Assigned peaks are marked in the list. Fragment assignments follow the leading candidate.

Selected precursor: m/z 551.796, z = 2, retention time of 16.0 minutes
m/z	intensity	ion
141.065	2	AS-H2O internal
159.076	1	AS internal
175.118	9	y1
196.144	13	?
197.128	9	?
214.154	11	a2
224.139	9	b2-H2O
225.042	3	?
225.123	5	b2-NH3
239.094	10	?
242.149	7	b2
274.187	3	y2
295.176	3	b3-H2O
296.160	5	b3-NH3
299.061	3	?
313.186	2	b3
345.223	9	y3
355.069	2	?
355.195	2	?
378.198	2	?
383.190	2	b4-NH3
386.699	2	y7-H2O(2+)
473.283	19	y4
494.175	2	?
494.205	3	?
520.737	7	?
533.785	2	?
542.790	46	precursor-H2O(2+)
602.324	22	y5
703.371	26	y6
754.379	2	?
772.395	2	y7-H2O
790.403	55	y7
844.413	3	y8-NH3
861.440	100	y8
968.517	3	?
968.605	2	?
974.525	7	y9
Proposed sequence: QLASTEQAVR
Confidence in the match: high
Could also be: none in contention
Explained intensity: 84% | Bond coverage: 9 of 9 | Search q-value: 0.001 | Measured neutral mass: 1101.577 Da | Residues the ladder does not order: none

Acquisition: Sampled organism(s): Spironucleus salmonicida. Recorded for this sample: extract: native anti-HA co-immunoprecipitation eluate. For digestion, trypsin was used. Acquisition was done on Orbitrap Fusion Lumos.